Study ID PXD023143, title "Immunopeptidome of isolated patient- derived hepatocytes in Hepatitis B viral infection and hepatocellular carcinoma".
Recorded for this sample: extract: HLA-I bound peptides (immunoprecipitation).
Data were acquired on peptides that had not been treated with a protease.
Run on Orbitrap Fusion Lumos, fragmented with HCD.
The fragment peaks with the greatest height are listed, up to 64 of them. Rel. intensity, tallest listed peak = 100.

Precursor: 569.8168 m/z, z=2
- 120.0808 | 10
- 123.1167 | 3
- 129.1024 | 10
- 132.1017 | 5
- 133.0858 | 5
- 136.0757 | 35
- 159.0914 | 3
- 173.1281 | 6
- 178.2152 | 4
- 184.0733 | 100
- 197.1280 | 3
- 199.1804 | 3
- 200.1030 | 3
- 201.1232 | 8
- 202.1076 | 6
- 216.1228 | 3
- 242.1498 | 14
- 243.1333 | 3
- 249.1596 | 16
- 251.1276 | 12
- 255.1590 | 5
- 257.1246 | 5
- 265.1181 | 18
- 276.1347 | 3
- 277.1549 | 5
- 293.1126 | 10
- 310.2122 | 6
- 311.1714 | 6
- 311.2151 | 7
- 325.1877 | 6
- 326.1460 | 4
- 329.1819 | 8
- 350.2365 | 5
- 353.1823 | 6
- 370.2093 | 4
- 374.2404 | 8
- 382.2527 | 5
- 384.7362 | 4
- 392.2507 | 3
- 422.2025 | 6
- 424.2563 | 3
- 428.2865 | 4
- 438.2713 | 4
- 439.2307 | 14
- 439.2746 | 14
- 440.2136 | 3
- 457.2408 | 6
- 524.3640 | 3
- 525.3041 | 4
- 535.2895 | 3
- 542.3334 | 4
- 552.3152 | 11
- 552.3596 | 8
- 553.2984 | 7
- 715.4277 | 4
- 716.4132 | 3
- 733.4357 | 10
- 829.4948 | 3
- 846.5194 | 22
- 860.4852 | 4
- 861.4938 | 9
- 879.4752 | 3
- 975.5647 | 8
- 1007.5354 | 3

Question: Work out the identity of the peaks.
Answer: 132.1017: y_1 +L; 733.4357: y_6; 846.5194: y_7 +L; 975.5647: y_8 +E; 293.1126: b_2 +YE; 879.4752: b_7; 1007.5354: b_8 +Q; 242.1498: y_2-H2O; 243.1333: y_2-NH3; 716.4132: y_6-NH3; 829.4948: y_7-NH3; 265.1181: a_2; 120.0808: immonium F; 136.0757: immonium Y

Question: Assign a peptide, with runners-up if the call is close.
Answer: {"YELGRLFQL": "almost certain, 99%"}

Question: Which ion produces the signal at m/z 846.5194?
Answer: Assignment for m/z 846.5194: y_7, i.e. the last 7 residues (LGRLFQL), charge 1+.

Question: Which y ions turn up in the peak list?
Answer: y1, y6, y7 and y8.

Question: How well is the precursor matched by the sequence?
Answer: +0.7 ppm, based on a calculated m/z of 569.8164.

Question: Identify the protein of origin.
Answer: CCR4-NOT transcription complex subunit 6-like (CNOT6L, Q96LI5), residues 119 to 127.